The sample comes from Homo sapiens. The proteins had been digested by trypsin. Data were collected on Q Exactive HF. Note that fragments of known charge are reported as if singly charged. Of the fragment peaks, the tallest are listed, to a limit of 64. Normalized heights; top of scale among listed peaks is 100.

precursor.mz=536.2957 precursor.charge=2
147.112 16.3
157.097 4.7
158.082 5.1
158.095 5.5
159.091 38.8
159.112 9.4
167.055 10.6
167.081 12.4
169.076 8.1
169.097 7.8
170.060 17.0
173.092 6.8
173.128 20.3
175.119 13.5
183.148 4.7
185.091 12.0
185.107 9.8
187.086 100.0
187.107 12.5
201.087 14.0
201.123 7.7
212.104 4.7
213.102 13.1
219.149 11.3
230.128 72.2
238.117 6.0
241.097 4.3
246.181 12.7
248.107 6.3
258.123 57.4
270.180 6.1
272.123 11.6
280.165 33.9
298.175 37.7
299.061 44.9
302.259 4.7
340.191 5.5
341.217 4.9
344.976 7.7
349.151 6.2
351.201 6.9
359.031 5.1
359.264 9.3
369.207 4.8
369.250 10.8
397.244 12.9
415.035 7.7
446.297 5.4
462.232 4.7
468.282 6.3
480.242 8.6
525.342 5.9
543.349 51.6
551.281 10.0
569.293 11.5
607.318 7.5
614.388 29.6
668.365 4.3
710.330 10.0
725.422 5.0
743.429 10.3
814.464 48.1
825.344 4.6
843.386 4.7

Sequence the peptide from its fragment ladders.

Given a precursor m/z of 536.2957 and a charge of 2+, the neutral mass equals 1070.577 Da.

Take water plus a proton (19.018) as the start and read the y series from the C-terminus:
y1 147.112: +128.094 = K
y2 246.181: +99.069 = V
y3 359.264: +113.083 = L/I
y4 446.297: +87.033 = S
y5 543.349: +97.052 = P
y6 614.388: +71.039 = A
y7 743.429: +129.041 = E
y8 814.464: +71.035 = A
Subtract the last y ion from the whole peptide (MH+): 257.12 = a gap that could be A + W, or E + K, or E + Q

These singly charged ions give only part of the sequence: <gap 257.12>AEAPSLVK. Any L could be I.

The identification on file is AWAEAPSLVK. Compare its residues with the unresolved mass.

The gap of 257.12 is AW, calculated 257.116.
Whole peptide: calculated 1070.576 Da, measured 1070.577.

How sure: high, 99%
Fragment assignments:
230.128	a2
258.123	b2
543.349	y5
814.464	y8
159.091	W immonium
298.175	internal PSL
280.165	internal PSL-18
614.388	y6
147.112	y1
397.244	internal PSLV
246.181	y2
272.123	internal AEA
743.429	y7
359.264	y3
525.342	y5-18
446.297	y4
725.422	y7-18